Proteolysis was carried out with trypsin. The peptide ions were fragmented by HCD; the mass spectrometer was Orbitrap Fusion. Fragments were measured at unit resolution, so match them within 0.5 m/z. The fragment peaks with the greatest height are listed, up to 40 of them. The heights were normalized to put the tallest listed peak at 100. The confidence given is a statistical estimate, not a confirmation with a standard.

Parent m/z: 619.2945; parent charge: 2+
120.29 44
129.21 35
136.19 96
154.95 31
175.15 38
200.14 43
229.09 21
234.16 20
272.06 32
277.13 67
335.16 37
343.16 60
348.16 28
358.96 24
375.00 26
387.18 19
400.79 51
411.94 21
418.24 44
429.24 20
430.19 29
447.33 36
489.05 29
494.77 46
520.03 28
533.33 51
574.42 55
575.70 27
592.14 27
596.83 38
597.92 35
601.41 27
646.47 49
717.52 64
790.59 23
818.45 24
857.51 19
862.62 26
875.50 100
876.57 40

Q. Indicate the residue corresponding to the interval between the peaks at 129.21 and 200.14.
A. For a gap of 70.93, the match is alanine (A), with residue mass 71.04.

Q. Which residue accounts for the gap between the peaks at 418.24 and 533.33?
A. The separation is 115.09, consistent with aspartate (D) at residue mass 115.03.

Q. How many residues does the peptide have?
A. The peptide has 13 residues.

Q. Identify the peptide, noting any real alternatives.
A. {"AGAYGTALDAGDR": "firm"}

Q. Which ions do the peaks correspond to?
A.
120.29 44 ?
129.21 35 b2
136.19 96 imm Y
154.95 31 ?
175.15 38 y1
200.14 43 b3
229.09 21 ?
234.16 20 ?
272.06 32 ?
277.13 67 ?
335.16 37 ?
343.16 60 ?
348.16 28 ?
358.96 24 ?
375.00 26 ?
387.18 19 ?
400.79 51 ?
411.94 21 ?
418.24 44 y4
429.24 20 y9-H2O(2+)
430.19 29 ?
447.33 36 ?
489.05 29 ?
494.77 46 ?
520.03 28 y10(2+)
533.33 51 y5
574.42 55 ?
575.70 27 ?
592.14 27 ?
596.83 38 ?
597.92 35 ?
601.41 27 ?
646.47 49 y6
717.52 64 y7
790.59 23 ?
818.45 24 y8
857.51 19 y9-H2O
862.62 26 ?
875.50 100 y9
876.57 40 y9+i